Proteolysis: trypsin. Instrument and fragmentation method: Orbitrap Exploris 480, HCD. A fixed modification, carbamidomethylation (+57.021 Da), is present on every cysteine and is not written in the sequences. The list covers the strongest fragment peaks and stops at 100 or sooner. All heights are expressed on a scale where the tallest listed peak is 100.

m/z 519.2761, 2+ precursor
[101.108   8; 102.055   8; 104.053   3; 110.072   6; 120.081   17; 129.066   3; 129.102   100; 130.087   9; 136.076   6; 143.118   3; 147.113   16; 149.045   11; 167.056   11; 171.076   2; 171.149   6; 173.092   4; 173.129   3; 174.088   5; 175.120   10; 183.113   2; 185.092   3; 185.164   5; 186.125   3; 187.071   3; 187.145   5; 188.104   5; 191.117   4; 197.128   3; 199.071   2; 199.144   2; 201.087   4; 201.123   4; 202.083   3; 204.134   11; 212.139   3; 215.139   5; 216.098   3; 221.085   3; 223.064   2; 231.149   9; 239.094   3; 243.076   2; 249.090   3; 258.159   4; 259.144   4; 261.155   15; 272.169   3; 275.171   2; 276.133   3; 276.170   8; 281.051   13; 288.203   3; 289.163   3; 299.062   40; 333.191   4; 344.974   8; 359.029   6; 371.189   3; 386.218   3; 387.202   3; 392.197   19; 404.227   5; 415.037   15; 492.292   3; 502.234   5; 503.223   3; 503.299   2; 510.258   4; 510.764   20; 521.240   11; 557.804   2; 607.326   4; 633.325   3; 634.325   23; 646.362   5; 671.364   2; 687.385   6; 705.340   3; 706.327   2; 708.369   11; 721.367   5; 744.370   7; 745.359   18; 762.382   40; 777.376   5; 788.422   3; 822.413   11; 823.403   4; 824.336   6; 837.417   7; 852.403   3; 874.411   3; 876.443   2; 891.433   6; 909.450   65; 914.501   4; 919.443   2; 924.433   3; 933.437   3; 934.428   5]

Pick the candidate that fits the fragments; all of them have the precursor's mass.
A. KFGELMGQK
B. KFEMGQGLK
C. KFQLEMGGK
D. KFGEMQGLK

C, sequence KFQLEMGGK. Matched b and y fragment ions: 7 for A, 5 for B, 12 for C and 6 for D.

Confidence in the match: 99%
Peak assignments: 101.108 [a1] | 102.055 [imm E] | 104.053 [imm M] | 120.081 [imm F] | 129.102 [y1-H2O] | 130.087 [y1-NH3] | 147.113 [y1] | 186.125 [y2-H2O] | 204.134 [y2] | 258.159 [b2-H2O] | 259.144 [b2-NH3] | 261.155 [y3] | 276.133 [int(FQ)] | 276.170 [b2] | 371.189 [int(QLE)] | 386.218 [b3-H2O] | 387.202 [b3-NH3] | 392.197 [y4] | 404.227 [b3] | 502.234 [int(QLEM)] | 503.223 [y5-H2O] | 510.764 [precursor-NH3^2+] | 521.240 [y5] | 634.325 [y6] | 646.362 [b5] | 744.370 [y7-H2O] | 745.359 [y7-NH3] | 762.382 [y7] | 874.411 [b8-NH3] | 891.433 [b8] | 909.450 [y8]